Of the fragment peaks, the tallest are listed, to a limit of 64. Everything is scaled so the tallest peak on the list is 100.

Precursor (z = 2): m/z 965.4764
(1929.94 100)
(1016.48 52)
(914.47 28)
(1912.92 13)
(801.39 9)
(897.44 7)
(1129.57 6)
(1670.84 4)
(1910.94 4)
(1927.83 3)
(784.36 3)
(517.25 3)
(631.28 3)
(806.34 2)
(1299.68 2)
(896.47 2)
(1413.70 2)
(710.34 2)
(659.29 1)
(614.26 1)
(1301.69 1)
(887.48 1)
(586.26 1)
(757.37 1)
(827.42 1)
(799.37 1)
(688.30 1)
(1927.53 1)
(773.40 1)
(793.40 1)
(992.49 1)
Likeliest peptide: VC(+57.02)SGLNGLIPLEEMQNR
Match probability: 90%
Other contenders: none in contention
Molecular formula: C80H136N24O27S2; Precursor error: -3.4 ppm; Intensity explained: 88%; Backbone bonds with an ion: 7 of 16; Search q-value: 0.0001; Precursor neutral mass: 1928.938 Da; Peptide ends: one end was not made by the enzyme; Order taken from the database: V1-C2, S3-L5, P10-L11, E12-R17
Peak assignments:
(1929.94 100) <parent>
(1016.48 52) <y(8)>
(914.47 28) <b(9)>
(1912.92 13) <?>
(801.39 9) <b(8)>
(897.44 7) <b(9)-NH3>
(1129.57 6) <y(9)>
(1670.84 4) <y(15)>
(1910.94 4) <?>
(1927.83 3) <?>
(784.36 3) <b(8)-NH3>
(517.25 3) <b(5)>
(631.28 3) <b(6)>
(806.34 2) <y(6)>
(1299.68 2) <y(11)>
(896.47 2) <b(9)-H2O>
(1413.70 2) <y(12)>
(710.34 2) <?>
(659.29 1) <y(5)-H2O>
(614.26 1) <b(6)-NH3>
(1301.69 1) <?>
(887.48 1) <?>
(586.26 1) <?>
(757.37 1) <?>
(827.42 1) <y(15)-NH3 2+>
(799.37 1) <?>
(688.30 1) <b(7)>
(1927.53 1) <?>
(773.40 1) <a(8)>
(793.40 1) <?>
(992.49 1) <?>

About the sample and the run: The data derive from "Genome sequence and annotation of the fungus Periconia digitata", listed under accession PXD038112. The specimen is from Periconia digitata. Cleavage enzyme: trypsin. Acquisition was done on timsTOF Pro.